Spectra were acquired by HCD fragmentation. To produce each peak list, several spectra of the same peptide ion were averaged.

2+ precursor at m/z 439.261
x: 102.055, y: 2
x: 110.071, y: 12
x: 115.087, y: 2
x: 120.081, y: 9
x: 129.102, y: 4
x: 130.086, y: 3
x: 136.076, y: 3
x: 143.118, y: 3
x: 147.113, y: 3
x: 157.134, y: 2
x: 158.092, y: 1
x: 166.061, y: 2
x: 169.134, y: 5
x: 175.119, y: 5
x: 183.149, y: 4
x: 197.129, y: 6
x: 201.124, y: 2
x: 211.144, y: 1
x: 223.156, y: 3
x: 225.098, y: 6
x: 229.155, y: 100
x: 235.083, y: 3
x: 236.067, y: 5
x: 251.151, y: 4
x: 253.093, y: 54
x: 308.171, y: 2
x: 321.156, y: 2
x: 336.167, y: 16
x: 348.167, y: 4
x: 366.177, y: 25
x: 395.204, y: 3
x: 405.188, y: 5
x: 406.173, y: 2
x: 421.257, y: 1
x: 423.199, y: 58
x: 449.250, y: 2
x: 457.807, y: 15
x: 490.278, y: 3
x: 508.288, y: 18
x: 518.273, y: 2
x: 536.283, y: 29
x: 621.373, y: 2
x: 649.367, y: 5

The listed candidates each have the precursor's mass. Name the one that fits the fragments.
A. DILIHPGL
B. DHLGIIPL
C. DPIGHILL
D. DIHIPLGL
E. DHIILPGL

B, sequence DHLGIIPL. Totals of matched b and y ions: 0 for A, 6 for B, 0 for C, 1 for D and 2 for E.

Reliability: 99%
Fragment annotation: 229.155 is y2 | 423.199 is b4 | 253.093 is b2 | 536.283 is b5 | 366.177 is b3 | 508.288 is a5 | 110.071 is immonium H | 225.098 is a2 | 649.367 is b6 | 405.188 is b4-H2O | 348.167 is b3-H2O | 251.151 is internal-HL | 223.156 is internal-HL-CO | 235.083 is b2-H2O | 395.204 is a4 | 518.273 is b5-H2O | 621.373 is a6 | 308.171 is internal-HLG | 211.144 is y2-H2O | 421.257 is internal-HLGI